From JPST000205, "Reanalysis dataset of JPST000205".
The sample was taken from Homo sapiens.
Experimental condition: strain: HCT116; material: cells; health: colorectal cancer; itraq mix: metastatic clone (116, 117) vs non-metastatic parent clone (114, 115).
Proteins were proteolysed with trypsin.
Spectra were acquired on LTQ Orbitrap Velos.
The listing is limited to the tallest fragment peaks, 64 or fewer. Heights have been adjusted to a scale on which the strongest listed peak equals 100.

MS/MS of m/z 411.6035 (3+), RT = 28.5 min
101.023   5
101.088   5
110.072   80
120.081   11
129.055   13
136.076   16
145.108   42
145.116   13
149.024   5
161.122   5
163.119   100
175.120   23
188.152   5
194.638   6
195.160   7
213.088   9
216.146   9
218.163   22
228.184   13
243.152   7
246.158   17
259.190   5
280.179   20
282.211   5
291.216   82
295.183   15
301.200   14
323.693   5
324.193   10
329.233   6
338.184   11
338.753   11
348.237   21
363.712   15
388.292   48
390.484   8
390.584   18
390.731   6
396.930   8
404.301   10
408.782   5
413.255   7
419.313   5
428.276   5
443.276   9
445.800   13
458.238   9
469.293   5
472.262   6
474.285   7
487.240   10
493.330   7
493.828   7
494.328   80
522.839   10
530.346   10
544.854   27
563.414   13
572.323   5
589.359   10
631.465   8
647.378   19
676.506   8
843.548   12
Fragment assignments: 291.216 y1 +K(itraq4); 563.414 y2 +K(itraq4); 282.211 y2^2+; 676.506 y3 +L; 338.753 y3^2+; 388.292 y4^2+ +V; 259.190 y4^3+; 445.800 y5^2+ +D; 494.328 y6^2+ +P; 246.158 b1 +(itraq4)-T; 458.238 b3 +PD; 218.163 a1; 145.108 tag ion
Hits: {"(itraq4)-TPDVLK(itraq4)K(itraq4)": "99%"}
Molecular formula: C48[13C]9H101N12[15N]3O14
Theoretical neutral mass: 1231.7865 Da
Mass error: +1.7 ppm
Explained intensity: 35%
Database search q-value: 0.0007
Organism: Homo sapiens
Precursor neutral mass: 1231.789 Da
Order not fixed by the main ion series: none